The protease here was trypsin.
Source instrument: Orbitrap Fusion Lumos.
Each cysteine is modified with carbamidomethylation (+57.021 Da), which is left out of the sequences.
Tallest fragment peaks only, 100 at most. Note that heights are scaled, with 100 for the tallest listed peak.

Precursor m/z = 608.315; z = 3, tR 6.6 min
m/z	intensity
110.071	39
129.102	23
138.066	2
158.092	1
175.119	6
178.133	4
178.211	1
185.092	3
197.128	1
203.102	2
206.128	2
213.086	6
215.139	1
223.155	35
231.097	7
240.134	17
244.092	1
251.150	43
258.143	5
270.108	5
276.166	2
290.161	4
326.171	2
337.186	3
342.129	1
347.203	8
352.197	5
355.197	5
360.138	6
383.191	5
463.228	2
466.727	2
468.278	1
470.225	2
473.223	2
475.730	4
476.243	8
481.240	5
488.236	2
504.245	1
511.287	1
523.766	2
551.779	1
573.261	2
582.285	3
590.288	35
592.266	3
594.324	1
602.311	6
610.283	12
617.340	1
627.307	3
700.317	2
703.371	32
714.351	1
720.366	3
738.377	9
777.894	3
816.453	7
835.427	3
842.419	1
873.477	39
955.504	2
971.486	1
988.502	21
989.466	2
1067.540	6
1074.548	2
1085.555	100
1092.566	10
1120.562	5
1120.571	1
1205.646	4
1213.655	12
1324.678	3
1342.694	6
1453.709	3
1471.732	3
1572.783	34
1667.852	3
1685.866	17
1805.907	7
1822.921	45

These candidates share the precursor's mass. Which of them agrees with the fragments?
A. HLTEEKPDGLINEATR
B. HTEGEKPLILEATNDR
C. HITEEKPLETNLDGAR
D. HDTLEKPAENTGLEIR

Answer: A
How many b and y ions match? 24 for A, 2 for B, 15 for C and 2 for D.

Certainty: near certain
Matched peaks:
110.071 H immonium
158.092 y1-NH3
175.119 y1
185.092 int PD-CO
197.128 int LT-H2O
203.102 int TE-CO
213.086 int PD
215.139 int LT
223.155 a2
231.097 int TE
240.134 int EK-H2O
244.092 int NE
251.150 b2
258.143 int EK
270.108 int PDG
276.166 y2
337.186 int EKP-H2O
342.129 int TEE-H2O
347.203 y3
352.197 b3
355.197 int EKP
360.138 int TEE
383.191 int PDGL
463.228 b4-H2O
466.727 b8-H2O++
470.225 int EKPD
473.223 int LTEE
475.730 b8++
476.243 y4
481.240 b4
488.236 int TEEK
504.245 b9++
551.779 b10-H2O++
573.261 y5-NH3
582.285 a5
590.288 y5
592.266 b5-H2O
602.311 prec-H2O+++
610.283 b5
703.371 y6
720.366 b6-H2O
738.377 b6
777.894 y14-H2O++
816.453 y7
835.427 b7
873.477 y8
971.486 y9-NH3
988.502 y9
989.466 b9-H2O
1067.540 y10-H2O
1085.555 y10
1092.566 a10
1120.562 b10
1213.655 y11
1324.678 y12-H2O
1342.694 y12
1471.732 y13
1572.783 y14
1667.852 y15-H2O
1685.866 y15
1822.921 prec